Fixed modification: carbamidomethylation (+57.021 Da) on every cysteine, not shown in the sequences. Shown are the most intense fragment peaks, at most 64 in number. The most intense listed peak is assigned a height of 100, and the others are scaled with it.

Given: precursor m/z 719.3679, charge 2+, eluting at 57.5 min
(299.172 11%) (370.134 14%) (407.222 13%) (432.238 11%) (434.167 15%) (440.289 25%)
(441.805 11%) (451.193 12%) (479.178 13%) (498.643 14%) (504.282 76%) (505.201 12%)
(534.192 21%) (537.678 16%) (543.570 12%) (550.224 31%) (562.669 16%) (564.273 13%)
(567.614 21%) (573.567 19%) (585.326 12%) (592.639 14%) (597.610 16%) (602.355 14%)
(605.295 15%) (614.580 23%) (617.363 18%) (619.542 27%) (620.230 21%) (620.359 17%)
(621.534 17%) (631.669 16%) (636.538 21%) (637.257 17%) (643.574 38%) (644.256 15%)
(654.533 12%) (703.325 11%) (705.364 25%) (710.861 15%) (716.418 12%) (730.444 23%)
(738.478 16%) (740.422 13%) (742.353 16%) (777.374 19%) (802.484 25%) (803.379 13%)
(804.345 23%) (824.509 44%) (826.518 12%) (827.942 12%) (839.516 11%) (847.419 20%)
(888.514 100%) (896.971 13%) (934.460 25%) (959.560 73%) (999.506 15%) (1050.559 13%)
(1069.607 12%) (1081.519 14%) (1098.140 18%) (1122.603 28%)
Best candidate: SGGNYASALLPIM[Oxidation]K
Confidence: 99%
Chemical formula: C63H104N16O20S | Calculated monoisotopic mass: 1436.7334 Da | Error: -8.4 ppm | Intensity explained: 38% | Precursor neutral mass: 1436.721 Da | Stretches of unproven order: S1-N4, I12-K14
Matched peaks:
407.222: y3 +IM[Oxidation]K
504.282: y4 +P
617.363: y5 +L
730.444: y6 +L
888.514: y8 +SA
959.560: y9 +A
1122.603: y10 +Y
479.178: b5
550.224: b6 +A
637.257: b7 +S
934.460: b10 +ALL
620.230: b7-NH3
803.379: b9-H2O
804.345: b9-NH3
451.193: a5
710.861: parent-NH3++

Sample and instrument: Cleavage enzyme: trypsin. The instrument was timsTOF Pro.